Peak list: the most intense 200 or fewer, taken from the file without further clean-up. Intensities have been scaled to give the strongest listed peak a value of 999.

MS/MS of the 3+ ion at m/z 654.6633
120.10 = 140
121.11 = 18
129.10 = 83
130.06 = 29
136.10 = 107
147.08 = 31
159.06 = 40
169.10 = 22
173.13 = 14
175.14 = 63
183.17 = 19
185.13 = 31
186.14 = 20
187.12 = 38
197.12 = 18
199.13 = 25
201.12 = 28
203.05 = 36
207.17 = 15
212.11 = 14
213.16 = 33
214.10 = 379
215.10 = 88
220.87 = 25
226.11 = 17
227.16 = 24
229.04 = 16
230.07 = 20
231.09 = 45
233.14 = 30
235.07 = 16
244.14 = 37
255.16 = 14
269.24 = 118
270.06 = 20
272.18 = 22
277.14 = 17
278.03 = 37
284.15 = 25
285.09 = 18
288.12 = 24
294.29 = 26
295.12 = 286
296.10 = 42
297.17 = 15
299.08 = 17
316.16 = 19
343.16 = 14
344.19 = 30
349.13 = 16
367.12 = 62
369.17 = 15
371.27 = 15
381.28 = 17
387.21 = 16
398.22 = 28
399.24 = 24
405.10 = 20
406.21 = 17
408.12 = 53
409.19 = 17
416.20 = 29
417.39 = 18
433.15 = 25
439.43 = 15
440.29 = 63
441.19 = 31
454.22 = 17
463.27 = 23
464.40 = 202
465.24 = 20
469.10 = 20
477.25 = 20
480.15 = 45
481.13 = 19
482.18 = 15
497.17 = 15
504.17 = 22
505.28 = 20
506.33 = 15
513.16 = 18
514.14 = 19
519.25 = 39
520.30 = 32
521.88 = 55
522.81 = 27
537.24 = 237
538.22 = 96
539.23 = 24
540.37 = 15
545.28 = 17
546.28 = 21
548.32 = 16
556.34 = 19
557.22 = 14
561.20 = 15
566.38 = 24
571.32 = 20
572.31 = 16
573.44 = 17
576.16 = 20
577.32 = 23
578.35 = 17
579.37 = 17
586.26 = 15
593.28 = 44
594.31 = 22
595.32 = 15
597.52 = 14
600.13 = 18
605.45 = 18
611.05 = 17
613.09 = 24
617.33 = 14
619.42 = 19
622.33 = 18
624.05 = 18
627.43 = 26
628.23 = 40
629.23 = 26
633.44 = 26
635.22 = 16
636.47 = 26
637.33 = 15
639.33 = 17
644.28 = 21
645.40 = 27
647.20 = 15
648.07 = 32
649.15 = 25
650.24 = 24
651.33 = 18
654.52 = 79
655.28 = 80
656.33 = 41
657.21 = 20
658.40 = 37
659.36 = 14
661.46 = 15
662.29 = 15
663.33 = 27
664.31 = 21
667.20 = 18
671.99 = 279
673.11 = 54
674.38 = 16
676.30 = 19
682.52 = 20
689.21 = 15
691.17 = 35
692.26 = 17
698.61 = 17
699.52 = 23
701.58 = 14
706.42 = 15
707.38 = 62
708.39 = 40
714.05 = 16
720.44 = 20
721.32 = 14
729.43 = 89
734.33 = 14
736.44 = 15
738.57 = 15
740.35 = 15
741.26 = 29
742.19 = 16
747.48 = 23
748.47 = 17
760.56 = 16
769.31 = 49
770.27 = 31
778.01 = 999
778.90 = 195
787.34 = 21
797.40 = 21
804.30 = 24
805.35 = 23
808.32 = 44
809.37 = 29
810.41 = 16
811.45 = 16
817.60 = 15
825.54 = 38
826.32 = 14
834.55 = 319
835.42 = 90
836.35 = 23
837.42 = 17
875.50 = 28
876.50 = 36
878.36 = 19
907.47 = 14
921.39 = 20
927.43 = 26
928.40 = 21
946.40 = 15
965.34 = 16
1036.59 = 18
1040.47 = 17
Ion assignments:
175.14	y1+ +R
288.12	y2+ +L
416.20	y3+ +Q
658.40	y5+ +LE
464.40	y7++ +IR
671.99	y11++
729.43	y12++ +D
778.01	y13++ +P
834.55	y14++ +I
295.12	b2+ +FM[+15.9949]
120.10	immonium F
659.36	y5+ 13C
Proposed sequence: FM[+15.9949]IPDANDDIRLEQLR (high)
Monoisotopic mass: 1960.9677 Da
Precursor error: +0.2 ppm
Backbone bonds with an ion: 9 of 15
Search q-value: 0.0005
Taxon: Drosophila melanogaster
Observed mass: 1960.968 Da
Residues whose order the peaks leave open: F1-M2, A6-D9, I10-R11, L12-E13

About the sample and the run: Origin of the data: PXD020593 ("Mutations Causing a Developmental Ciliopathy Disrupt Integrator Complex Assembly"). Species in the dataset: Drosophila melanogaster and Homo sapiens. Sample conditions: strain: S2. enzyme=trypsin. The mass spectrometer was Orbitrap Fusion. Expect fragment mass errors of up to 0.5 m/z.